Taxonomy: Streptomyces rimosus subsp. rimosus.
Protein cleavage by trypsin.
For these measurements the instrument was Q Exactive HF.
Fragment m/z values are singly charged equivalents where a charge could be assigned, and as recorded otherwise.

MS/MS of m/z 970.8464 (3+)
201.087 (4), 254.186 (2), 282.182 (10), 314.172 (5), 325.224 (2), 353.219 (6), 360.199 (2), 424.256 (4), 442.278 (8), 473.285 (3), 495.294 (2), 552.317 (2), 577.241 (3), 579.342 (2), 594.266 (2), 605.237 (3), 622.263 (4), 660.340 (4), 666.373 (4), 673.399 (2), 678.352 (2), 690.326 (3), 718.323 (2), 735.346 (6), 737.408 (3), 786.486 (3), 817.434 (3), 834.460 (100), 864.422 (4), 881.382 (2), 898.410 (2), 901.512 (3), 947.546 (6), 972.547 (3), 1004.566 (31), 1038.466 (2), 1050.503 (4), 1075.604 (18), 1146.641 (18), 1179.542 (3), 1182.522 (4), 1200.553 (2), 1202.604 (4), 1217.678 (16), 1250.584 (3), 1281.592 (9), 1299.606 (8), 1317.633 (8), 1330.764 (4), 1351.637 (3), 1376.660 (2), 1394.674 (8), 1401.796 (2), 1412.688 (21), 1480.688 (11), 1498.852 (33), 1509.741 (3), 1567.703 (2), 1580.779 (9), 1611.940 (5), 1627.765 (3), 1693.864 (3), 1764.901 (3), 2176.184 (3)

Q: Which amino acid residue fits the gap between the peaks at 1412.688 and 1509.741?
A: Gap of 97.053 observed, consistent with residue mass 97.053 for proline (P).

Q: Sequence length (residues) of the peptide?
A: Residues: 29.

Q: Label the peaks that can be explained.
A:
* 442.278 = y(4)
* 579.342 = y(5)
* 666.373 = y(6)
* 737.408 = y(7)
* 834.460 = y(8)
* 947.546 = y(9)
* 1004.566 = y(10)
* 1075.604 = y(11)
* 1146.641 = y(12)
* 1217.678 = y(13)
* 1330.764 = y(14)
* 1401.796 = y(15)
* 1498.852 = y(16)
* 1611.940 = y(17)
* 2176.184 = y(23)
* 622.263 = b(5)
* 735.346 = b(6)
* 898.410 = b(7)
* 1299.606 = b(12)
* 1412.688 = b(13)
* 1509.741 = b(14)
* 1580.779 = b(15)
* 1693.864 = b(16)
* 1764.901 = b(17)
* 360.199 = y(7)-H2O^2+
* 817.434 = y(8)-NH3
* 605.237 = b(5)-NH3
* 718.323 = b(6)-NH3
* 881.382 = b(7)-NH3
* 1038.466 = b(9)-H2O
* 1182.522 = b(11)-H2O
* 1281.592 = b(12)-H2O
* 1394.674 = b(13)-H2O
* 594.266 = a(5)
* 282.182 = internal LPA
* 353.219 = internal PALA
* 424.256 = internal PALAA
* 495.294 = internal PALAAA

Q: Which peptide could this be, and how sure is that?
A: WGTNYIYGTGSVLPALAAAGIPASHPAVR (99%)

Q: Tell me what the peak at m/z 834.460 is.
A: The annotation at m/z 834.460 is y(8), which stands for the last 8 residues (PASHPAVR), charge 1+.

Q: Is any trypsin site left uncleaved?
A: Missed sites: 0.